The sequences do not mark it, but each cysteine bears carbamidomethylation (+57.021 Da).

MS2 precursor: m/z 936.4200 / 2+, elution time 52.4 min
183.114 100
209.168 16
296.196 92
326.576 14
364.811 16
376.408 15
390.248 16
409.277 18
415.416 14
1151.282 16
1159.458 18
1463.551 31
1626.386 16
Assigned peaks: 1159.458 [y10] | 1463.551 [y13 +GSC] | 183.114 [b2 +(+26)-VG] | 296.196 [b3 +L] | 409.277 [b4 +I]
What it could be:
- (+26)-VGLIGSCTNSSYEDMGR, 0.40
- another sequence or form, 0.60
Measured neutral mass: 1870.825 Da

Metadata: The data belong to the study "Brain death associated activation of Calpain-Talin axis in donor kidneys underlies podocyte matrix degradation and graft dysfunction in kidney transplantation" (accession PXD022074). Taxon: Homo sapiens. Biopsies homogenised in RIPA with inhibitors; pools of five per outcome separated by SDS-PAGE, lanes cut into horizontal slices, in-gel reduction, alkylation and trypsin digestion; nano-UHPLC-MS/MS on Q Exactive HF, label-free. The sample: run type: fraction series; material: kidney cortex biopsy, pooled; fraction: gel slice 09. The proteins were cleaved with trypsin. MS used: Q Exactive HF.